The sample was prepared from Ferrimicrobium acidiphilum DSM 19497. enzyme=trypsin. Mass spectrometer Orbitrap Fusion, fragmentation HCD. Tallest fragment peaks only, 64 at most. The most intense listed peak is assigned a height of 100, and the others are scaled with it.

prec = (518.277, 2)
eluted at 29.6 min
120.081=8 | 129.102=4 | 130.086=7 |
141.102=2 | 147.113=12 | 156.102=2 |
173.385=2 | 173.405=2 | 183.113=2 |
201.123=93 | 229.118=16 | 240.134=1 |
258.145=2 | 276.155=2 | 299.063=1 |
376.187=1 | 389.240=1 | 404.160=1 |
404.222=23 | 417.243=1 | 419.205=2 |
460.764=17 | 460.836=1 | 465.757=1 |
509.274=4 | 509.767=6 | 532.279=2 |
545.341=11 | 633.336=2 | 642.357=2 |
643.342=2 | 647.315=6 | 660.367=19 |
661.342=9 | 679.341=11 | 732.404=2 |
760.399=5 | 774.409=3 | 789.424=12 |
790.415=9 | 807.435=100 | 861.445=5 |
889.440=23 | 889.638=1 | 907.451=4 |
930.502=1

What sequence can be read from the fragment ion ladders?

Precursor record: m/z 518.277 | charge 2+ | neutral mass 1034.539 Da.

With water plus a proton (19.018) as the starting point, the y ladder from the C-terminus reads:
y1 147.113: +128.095 = K
y2 276.155: +129.042 = E
y3 389.240: +113.085 = L/I
y4 545.341: +156.101 = R
y5 660.367: +115.026 = D
y6 807.435: +147.068 = F
MH+ minus the last y ion: 228.11 = a gap, perhaps D + L/I, or E + V, or M + P

b series, N-terminal end first, starting from the mass of a proton (1.007):
b2 229.118: +228.111 = a gap, perhaps D + L/I, or E + V, or M + P
b3 376.187: +147.069 = F
b5 647.315: +271.128 = a gap, perhaps D + R
b6 760.399: +113.084 = L/I
b7 889.440: +129.041 = E
Step from the last b ion to MH+ less water: 128.10 = K

What the steps support is <gap 228.111>FDRLEK; they leave the rest open. L is written for L/I.

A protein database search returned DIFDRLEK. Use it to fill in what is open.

228.111 = DI (calculated 228.111)
The whole peptide comes to 1034.540 Da, against 1034.539 measured.

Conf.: 99%
Marked peaks: 147.113 -> y1 +K, 276.155 -> y2 +E, 389.240 -> y3 +L, 545.341 -> y4 +R, 660.367 -> y5 +D, 807.435 -> y6 +F, 404.222 -> y6^2+, 460.764 -> y7^2+ +I, 229.118 -> b2 +DI, 376.187 -> b3 +F, 647.315 -> b5 +DR, 760.399 -> b6 +L, 889.440 -> b7 +E, 129.102 -> y1-H2O, 130.086 -> y1-NH3, 258.145 -> y2-H2O, 642.357 -> y5-H2O, 643.342 -> y5-NH3, 789.424 -> y6-H2O, 790.415 -> y6-NH3, 201.123 -> a2, 732.404 -> a6, 861.445 -> a7, 509.274 -> p-H2O^2+, 509.767 -> p-NH3^2+, 419.205 -> FDR internal, 120.081 -> immonium F